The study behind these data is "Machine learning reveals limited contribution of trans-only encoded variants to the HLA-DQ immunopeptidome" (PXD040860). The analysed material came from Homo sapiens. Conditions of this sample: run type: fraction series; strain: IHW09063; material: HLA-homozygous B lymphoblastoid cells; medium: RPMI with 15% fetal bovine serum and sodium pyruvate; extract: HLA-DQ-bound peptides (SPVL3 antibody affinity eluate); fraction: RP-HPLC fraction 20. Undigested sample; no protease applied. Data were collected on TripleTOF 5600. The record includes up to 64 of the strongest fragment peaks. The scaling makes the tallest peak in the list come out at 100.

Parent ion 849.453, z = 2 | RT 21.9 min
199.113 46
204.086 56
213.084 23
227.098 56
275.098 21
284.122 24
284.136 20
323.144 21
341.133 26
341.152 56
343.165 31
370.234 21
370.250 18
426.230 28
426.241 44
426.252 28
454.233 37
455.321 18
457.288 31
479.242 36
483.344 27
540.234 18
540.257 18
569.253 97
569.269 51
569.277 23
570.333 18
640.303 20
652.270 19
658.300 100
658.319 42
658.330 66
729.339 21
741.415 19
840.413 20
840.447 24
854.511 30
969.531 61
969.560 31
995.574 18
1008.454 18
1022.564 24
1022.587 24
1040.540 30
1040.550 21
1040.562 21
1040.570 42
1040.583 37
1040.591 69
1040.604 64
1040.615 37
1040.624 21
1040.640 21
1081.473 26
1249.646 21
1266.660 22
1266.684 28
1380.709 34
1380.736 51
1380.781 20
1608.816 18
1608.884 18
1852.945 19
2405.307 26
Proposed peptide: KQLISGNLDAPEGGLDA
Est. probability: 0.99
Theoretical neutral mass: 1696.8632 Da | Bonds covered: 8 of 16 | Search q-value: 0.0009 | Protein: Integrin beta-2 (ITGB2, P05107) | Residues: 223-239 | Measured neutral mass: 1696.891 Da
Fragment ions: y7 (658.300) | y8 (729.339) | b3 (370.250) | b7 (741.415) | b8 (854.511) | b9 (969.531) | b10 (1040.570) | b12 (1266.660) | b14 (1380.709) | b16 (1608.816) | y7-18 (640.303) | b10-18 (1022.564) | b12-17 (1249.646) | p-18^2 (840.447) | internal DAP (284.122) | internal NLD (343.165) | internal PEGGL (454.233) | internal PEGGLD (569.253)